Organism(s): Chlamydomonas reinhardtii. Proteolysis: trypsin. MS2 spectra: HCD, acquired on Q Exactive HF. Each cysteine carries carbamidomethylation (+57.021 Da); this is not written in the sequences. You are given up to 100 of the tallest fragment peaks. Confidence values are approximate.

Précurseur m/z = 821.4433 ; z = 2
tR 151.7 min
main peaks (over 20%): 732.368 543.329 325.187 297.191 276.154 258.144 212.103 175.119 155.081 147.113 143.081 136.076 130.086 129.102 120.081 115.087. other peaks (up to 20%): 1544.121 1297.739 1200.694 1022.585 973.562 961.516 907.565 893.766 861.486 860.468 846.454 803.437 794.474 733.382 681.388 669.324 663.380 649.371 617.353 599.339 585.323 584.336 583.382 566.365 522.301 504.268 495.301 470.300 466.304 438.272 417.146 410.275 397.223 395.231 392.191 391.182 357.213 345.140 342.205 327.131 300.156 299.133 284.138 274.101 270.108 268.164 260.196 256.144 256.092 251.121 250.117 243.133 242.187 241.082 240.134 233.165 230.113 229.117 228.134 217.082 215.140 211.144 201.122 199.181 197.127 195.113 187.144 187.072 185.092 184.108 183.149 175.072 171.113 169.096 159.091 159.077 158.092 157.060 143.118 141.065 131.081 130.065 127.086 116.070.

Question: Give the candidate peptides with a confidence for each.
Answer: AASDPGGLLKDLLDEK (99%)

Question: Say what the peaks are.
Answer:
ion	m/z
a2	115.087
y1-H2O	129.102
y1-NH3	130.086
b2	143.081
y1	147.113
b3-H2O	212.103
int GGL	228.134
b3	230.113
y2-H2O	258.144
int DPG	270.108
y2	276.154
int PGGL	325.187
b4-H2O	327.131
int DLL	342.205
b4	345.140
int LKD	357.213
y3	391.182
int PGGLL	438.272
int LLKD	470.300
y4	504.268
int PGGLLK	566.365
y5-H2O	599.339
y5	617.353
y12++	649.371
b8	669.324
y6	732.368
y7	860.468
y8	973.562
y11	1200.694
y12	1297.739

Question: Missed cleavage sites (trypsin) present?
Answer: After K10; 1 in total.

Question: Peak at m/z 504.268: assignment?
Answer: What appears at m/z 504.268 is y4, namely the last 4 residues (LDEK), charge 1+.

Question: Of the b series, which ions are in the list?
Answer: b2, b3, b4 and b8.